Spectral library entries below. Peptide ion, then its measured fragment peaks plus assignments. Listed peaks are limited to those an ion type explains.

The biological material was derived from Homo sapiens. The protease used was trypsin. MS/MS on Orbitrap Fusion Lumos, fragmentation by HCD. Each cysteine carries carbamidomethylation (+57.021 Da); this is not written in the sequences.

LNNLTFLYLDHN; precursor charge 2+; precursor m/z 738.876
<pre>
110.071 = 107 "immonium H"
120.081 = 129 "immonium F"
133.061 = 120 "y1"
136.076 = 159 "immonium Y"
200.139 = 218 "a2"
211.108 = 174 "b2-NH3"
215.139 = 59 "internal LT"
228.134 = 777 "b2"
229.093 = 193 "internal NN"
249.123 = 66 "internal TF"
253.093 = 167 "y2-NH3"
270.120 = 421 "y2"
325.150 = 192 "b3-NH3"
342.177 = 707 "b3"
362.207 = 75 "internal LTF"
366.176 = 57 "internal LDH"
368.120 = 80 "y3-NH3"
385.146 = 323 "y3"
427.266 = 118 "a4"
438.234 = 145 "b4-NH3"
455.262 = 101 "b4"
481.203 = 85 "y4-NH3"
498.230 = 332 "y4"
529.239 = 59 "internal YLDH"
644.267 = 133 "y5-NH3"
661.294 = 573 "y5"
757.351 = 79 "y6-NH3"
774.378 = 382 "y6"
904.419 = 125 "y7-NH3"
921.446 = 609 "y7"
1004.479 = 106 "y8-H2O"
1005.471 = 200 "y8-NH3"
1022.494 = 999 "y8"
1117.567 = 78 "y9-H2O"
1135.579 = 229 "y9"
1232.596 = 98 "y10-NH3"
1249.621 = 258 "y10"
</pre>
P(correct): 99%